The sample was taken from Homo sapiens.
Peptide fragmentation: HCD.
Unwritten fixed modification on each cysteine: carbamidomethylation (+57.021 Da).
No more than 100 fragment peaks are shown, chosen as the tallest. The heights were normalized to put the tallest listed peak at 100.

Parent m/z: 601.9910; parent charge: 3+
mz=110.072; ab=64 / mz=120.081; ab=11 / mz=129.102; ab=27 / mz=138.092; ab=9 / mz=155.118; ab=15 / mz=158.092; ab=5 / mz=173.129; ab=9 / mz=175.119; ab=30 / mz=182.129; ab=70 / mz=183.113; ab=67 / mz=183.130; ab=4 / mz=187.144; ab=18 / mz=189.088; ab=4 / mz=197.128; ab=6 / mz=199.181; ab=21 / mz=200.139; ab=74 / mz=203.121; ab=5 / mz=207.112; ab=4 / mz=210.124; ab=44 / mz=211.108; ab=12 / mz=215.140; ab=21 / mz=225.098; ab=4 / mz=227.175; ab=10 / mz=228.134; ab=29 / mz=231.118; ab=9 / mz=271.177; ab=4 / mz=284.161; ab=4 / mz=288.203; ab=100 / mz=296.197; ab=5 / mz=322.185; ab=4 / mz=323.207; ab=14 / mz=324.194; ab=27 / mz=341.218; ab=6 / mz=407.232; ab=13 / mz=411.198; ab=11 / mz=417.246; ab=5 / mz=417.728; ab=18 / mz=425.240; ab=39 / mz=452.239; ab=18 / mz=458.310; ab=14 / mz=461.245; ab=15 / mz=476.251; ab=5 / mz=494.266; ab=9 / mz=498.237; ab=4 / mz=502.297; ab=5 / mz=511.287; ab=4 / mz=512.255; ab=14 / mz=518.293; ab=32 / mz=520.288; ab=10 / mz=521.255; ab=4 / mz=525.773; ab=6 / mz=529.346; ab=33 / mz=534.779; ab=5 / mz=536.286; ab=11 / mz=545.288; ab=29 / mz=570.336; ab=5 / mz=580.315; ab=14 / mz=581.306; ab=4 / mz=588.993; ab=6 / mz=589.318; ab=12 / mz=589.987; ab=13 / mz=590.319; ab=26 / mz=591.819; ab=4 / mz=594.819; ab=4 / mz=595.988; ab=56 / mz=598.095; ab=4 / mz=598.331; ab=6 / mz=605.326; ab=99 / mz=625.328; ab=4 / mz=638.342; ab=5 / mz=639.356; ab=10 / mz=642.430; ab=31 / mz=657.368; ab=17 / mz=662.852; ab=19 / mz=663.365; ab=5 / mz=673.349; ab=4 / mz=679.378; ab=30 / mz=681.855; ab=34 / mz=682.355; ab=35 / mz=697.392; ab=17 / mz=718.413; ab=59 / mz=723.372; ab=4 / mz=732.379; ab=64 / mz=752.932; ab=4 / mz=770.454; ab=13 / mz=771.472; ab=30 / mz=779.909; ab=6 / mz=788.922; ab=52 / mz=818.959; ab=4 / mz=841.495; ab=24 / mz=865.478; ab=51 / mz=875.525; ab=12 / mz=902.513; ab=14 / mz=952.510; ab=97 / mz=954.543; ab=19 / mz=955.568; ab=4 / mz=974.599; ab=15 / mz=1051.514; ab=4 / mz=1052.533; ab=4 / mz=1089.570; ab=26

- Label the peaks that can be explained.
  110.072	imm. H
120.081	imm. F
158.092	y1-NH3
175.119	y1
187.144	int(LT-CO)
189.088	int(TS)
197.128	int(LT-H2O)
200.139	a2
210.124	b2-H2O
211.108	b2-NH3
215.140	int(LT)
225.098	int(HS)
228.134	b2
271.177	y2-NH3
288.203	y2
323.207	b3-H2O
324.194	b3-NH3
341.218	b3
411.198	int(SSVH)
417.246	y3
417.728	b8-H2O++
425.240	b4-NH3
461.245	b9-H2O++
511.287	b5-H2O
518.293	y4
534.779	b10-H2O++
536.286	y9-H2O++
545.288	y9++
594.819	y10++
595.988	precursor-H2O+++
605.326	y5
638.342	y11++
681.855	y12++
682.355	y12++ isotope
697.392	b7-H2O
718.413	y6
723.372	y13-H2O++
732.379	y13++
779.909	y14-H2O++
788.922	y14++
865.478	y7
952.510	y8
1089.570	y9

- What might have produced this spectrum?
  QVLTSSVHSFLSTELR (prob. 0.99)
Likely co-fragmented peptide: AGRTALSIALKSPTHMEIAGLLR, charge 4, m/z 602.35; its peaks: y4 458.310, y5 529.346, b6 570.336, y6 642.430, b7 657.368, b8 770.454, y7 771.472, b9 841.495, y8 902.513